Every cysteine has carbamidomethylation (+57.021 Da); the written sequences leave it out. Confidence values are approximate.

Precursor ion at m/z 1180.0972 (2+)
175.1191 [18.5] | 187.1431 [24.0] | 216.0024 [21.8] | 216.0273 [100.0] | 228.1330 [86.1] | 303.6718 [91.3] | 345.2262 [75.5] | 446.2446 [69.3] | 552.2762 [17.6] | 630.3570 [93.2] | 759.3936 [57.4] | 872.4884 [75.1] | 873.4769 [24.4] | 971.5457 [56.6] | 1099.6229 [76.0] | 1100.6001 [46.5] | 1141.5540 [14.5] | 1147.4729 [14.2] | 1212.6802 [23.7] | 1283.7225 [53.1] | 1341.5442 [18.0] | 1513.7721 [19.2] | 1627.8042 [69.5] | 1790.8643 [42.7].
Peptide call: ININNYNDDAIQVLEGLDAVR
Est. probability: 0.99
Other possibilities: nothing close
Molecular formula: C101H163N29O36; Backbone bonds with an ion: 13 of 20; From protein: DNA topoisomerase 4 subunit B (parE, A0AAX1K4A9); Location: 6-26; Stretches of unproven order: I1-N2, I3-N5, G16-D18, A19-V20
Peak labels:
m/z 175.1191: y1
m/z 345.2262: y3
m/z 630.3570: y6
m/z 759.3936: y7
m/z 872.4884: y8
m/z 971.5457: y9
m/z 1099.6229: y10
m/z 1212.6802: y11
m/z 1283.7225: y12
m/z 1513.7721: y14
m/z 1627.8042: y15
m/z 1790.8643: y16
m/z 228.1330: b2
m/z 1147.4729: b10
m/z 552.2762: b5-NH3

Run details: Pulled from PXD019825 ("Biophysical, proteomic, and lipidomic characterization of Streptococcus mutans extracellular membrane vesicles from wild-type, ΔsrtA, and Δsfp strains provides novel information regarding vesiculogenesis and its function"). Derived from Streptococcus mutans serotype C. Digestion protease: trypsin. Spectra were acquired on Q Exactive HF.